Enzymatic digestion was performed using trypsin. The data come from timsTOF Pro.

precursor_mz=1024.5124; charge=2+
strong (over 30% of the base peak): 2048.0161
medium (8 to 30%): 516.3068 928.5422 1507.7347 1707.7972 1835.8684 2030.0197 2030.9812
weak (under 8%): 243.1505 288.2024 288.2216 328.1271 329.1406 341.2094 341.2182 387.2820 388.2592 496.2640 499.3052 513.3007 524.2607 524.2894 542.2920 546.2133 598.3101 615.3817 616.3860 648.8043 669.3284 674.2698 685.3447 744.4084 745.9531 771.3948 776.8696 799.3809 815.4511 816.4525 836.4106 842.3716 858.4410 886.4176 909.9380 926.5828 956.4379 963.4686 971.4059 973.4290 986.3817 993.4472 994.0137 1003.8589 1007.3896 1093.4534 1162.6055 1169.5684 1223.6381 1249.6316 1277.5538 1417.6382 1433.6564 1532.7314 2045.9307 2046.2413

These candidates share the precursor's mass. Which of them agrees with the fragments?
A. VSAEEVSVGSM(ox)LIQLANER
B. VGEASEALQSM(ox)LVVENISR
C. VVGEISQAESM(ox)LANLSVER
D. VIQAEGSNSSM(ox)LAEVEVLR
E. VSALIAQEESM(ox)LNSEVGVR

Selected: D, VIQAEGSNSSM(ox)LAEVEVLR. How many b and y ions does each candidate match? 0 for A, 1 for B, 0 for C, 17 for D and 0 for E.

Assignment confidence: 99%
Interpreted peaks: 288.2024 -> y2, 516.3068 -> y4, 615.3817 -> y5, 744.4084 -> y6, 815.4511 -> y7, 928.5422 -> y8, 1162.6055 -> y10, 1249.6316 -> y11, 1507.7347 -> y14, 1707.7972 -> y16, 1835.8684 -> y17, 341.2182 -> b3, 598.3101 -> b6, 685.3447 -> b7, 799.3809 -> b8, 886.4176 -> b9, 1433.6564 -> b14, 1532.7314 -> b15, 909.9380 -> y17-NH3++, 524.2607 -> b5-NH3, 956.4379 -> b10-NH3, 1169.5684 -> b12-CH4SO, 771.3948 -> a8, 2048.0161 -> prec, 329.1406 -> int(QAE)